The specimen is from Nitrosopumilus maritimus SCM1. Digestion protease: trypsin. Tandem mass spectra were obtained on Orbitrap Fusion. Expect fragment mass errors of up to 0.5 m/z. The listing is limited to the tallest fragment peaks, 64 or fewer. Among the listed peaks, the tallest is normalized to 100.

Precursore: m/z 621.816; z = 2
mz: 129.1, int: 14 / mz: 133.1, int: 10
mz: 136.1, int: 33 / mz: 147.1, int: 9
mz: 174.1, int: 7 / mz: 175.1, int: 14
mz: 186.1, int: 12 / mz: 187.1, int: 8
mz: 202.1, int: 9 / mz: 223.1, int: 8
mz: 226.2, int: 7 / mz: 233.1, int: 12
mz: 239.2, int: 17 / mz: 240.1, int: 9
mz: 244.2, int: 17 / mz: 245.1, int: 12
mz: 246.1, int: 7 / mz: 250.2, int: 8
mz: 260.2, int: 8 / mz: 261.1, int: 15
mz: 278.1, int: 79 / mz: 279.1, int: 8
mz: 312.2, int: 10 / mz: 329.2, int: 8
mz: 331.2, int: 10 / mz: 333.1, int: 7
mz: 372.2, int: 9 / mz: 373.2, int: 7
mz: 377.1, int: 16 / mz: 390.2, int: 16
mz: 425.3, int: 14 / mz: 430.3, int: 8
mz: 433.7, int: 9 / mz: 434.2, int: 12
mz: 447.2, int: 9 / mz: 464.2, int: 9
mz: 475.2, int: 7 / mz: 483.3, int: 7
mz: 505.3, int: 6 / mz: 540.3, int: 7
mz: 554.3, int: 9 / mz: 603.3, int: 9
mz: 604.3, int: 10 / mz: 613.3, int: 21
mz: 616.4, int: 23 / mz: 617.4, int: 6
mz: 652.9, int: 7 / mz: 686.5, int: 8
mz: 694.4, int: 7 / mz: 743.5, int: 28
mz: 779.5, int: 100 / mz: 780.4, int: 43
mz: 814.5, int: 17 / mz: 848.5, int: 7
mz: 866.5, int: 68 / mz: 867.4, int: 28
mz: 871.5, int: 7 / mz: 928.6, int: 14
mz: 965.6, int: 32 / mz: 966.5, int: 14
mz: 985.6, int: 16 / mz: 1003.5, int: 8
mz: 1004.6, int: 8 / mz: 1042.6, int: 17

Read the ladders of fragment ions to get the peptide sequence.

With a charge of 2+, the precursor at m/z 621.816 amounts to 1241.617 Da as a neutral molecule.

Starting from water plus a proton (19.018), the y series reads from the C-terminus:
y1 175.1: +156.1 = R
y2 312.2: +137.1 = H
y3 425.3: +113.1 = L/I
y4 554.3: +129.0 = E
y6 779.5: +225.2 = a gap, perhaps K/Q + P
y7 866.5: +87.0 = S
y8 965.6: +99.1 = V
MH+ minus the last y ion: 277.0 = a gap, perhaps N + Y

From the N-terminus, the b series, with one proton (1.007) as its origin:
b2 278.1: +277.1 = a gap, perhaps N + Y
b3 377.1: +99.0 = V
b4 464.2: +87.1 = S

Reading, N- to C-terminus: (277.1 Da)VS(225.2 Da)ELHR (unresolved stretches are given as masses). Each L may be isoleucine.

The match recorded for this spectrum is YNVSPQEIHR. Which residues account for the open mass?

YN accounts for the 277.1 gap (calc. 277.106).
PQ accounts for the 225.2 gap (calc. 225.111).
The peptide's calculated mass is 1241.615 Da.

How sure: high, 99%
Matched peaks: y1 175.1 | a2 250.2 | b2-H2O 260.2 | b2-NH3 261.1 | b2 278.1 | y2 312.2 | b3 377.1 | y6++ 390.2 | y3 425.3 | y7++ 433.7 | b4-NH3 447.2 | b4 464.2 | y8++ 483.3 | y9++ 540.3 | y4 554.3 | y6 779.5 | y6 isotope 780.4 | y7-H2O 848.5 | y7 866.5 | y7 isotope 867.4 | y8 965.6 | y8 isotope 966.5